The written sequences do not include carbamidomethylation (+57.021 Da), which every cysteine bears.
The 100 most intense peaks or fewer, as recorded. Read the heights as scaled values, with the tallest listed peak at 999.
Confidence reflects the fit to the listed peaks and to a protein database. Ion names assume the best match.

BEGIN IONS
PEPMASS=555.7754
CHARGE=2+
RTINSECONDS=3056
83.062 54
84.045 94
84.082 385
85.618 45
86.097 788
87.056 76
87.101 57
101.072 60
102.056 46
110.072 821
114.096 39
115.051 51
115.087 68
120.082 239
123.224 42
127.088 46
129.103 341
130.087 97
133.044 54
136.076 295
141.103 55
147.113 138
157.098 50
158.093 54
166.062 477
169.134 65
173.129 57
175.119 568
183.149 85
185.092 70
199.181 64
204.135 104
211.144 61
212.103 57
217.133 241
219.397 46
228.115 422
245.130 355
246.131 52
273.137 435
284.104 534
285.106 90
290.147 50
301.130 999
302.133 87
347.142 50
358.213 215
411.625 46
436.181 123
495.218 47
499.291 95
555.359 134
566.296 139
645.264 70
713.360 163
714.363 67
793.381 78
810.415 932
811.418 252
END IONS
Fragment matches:
175.119	y1 +R
290.147	y2 +D
566.296	y4 +LY
713.360	y5 +F
810.415	y6 +P
301.130	b2 +YH
158.093	y1-NH3
436.181	y3-NH3
793.381	y6-NH3
273.137	a2
217.133	internal PF-CO
245.130	internal PF
358.213	internal PFL
86.097	immonium L/I
110.072	immonium H
120.082	immonium F
136.076	immonium Y
87.101	immonium L/I isotope
246.131	internal PF isotope
302.133	b2 isotope
714.363	y5 isotope
811.418	y6 isotope
Assignment: YHPFLYDR
P(correct): 0.99
Mods: none
Formula: C54H71N13O13
Calculated mass: 1109.5294 Da
Bond coverage: 5 of 7
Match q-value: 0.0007
Source protein: Structural maintenance of chromosomes flexible hinge domain-containing protein 1 (SMCHD1, A6NHR9)
Species: Homo sapiens
Neutral mass: 1109.536 Da
Residues the ladder does not order: Y1-H2, L5-Y6

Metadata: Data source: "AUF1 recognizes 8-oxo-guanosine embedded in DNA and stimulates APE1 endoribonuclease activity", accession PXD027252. Origin (species): Homo sapiens. Sample conditions: treatment: bait: dsDNA with 8-oxo-riboG. For digestion, trypsin was used. Fragmentation by HCD; spectra measured on Q Exactive.